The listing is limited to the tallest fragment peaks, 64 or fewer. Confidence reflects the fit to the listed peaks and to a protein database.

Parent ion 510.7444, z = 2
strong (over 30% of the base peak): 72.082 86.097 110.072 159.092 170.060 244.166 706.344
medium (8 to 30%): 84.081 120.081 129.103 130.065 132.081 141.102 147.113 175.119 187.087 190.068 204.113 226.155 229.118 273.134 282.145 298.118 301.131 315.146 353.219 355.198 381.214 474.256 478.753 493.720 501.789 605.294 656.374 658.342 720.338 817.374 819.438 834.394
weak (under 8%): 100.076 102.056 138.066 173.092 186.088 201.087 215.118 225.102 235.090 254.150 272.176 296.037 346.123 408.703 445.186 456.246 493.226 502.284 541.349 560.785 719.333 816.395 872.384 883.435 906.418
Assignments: {"147.11": "y1", "244.17": "y2", "474.26": "y4", "605.29": "y5", "706.34": "y6", "315.15": "b2", "129.10": "y1-H2O", "226.16": "y2-H2O", "355.20": "y3-H2O", "456.25": "y4-H2O", "229.12": "y4-NH3 2+", "816.40": "y7-H2O", "817.37": "y7-NH3", "408.70": "y7-H2O 2+", "298.12": "b2-NH3", "84.08": "imm(K-NH3)", "102.06": "imm(E)", "159.09": "imm(W)"}
Interpretation: WQTMTEPK, 99%
Modifications: none; Elemental formula: C45H69N11O14S; Calculated monoisotopic mass: 1019.4746 Da; Intensity explained: 39%; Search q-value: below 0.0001; Species: Paracoccus denitrificans; Order taken from the database: W1-Q2, T5-E6

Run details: Sample source (organism): Paracoccus denitrificans SD1. The study asks which enzymes let Paracoccus denitrificans grow on the PET monomer ethylene glycol. Label-free whole-cell proteomics compared cells grown on ethylene glycol with cells grown on glyoxylate, and also profiled laboratory-evolved strains grown on ethylene glycol. The sample: material: cells. Protease for the digest: trypsin. Fragmentation by HCD; spectra measured on Orbitrap Exploris 480.